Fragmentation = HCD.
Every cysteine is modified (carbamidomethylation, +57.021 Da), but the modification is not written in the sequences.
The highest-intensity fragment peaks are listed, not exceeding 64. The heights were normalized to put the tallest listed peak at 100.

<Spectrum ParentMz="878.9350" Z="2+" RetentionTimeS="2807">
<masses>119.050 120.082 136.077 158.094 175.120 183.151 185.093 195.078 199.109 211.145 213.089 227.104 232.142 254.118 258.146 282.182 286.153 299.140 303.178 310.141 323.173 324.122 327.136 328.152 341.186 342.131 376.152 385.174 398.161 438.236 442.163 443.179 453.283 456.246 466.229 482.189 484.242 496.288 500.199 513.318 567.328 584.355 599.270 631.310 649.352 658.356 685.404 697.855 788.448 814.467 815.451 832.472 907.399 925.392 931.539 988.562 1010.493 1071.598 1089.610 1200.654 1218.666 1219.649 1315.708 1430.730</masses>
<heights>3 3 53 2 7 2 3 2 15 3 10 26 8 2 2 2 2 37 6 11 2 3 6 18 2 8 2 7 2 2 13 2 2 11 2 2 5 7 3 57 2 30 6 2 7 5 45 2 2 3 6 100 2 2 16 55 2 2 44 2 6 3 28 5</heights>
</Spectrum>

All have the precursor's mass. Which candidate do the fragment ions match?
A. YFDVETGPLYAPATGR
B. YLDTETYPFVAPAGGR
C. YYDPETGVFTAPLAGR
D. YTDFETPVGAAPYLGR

YYDPETGVFTAPLAGR, listed as C. Number of matched b and y ions: 2 for A, 2 for B, 16 for C and 2 for D.

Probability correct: 0.99
Peak identities: 832.472 y8, 513.318 y5, 988.562 y10, 136.077 imm(Y), 685.404 y7, 1089.610 y11, 299.140 a2, 584.355 y6, 1315.708 y13, 227.104 int(PE), 328.152 int(PET), 931.539 y9, 199.109 int(PE-CO), 442.163 b3, 310.141 int(PET-H2O), 213.089 int(DP), 232.142 y2, 342.131 int(DPE), 496.288 y5-NH3, 385.174 int(PETG), 175.120 y1, 649.352 y13-H2O++, 815.451 y8-NH3, 327.136 b2, 303.178 y3, 658.356 y13++, 1430.730 y14, 484.242 int(PETGV), 324.122 int(DPE-H2O), 211.145 int(PL), 814.467 y8-H2O, 185.093 int(DP-CO), 120.082 imm(F), 183.151 int(PL-CO), 286.153 y3-NH3, 258.146 int(TGV), 925.392 b8, 1200.654 y12-H2O, 376.152 int(YDP), 158.094 y1-NH3, 282.182 int(APL), 1071.598 y11-H2O, 567.328 y6-NH3, 443.179 int(DPET), 631.310 int(PETGVF)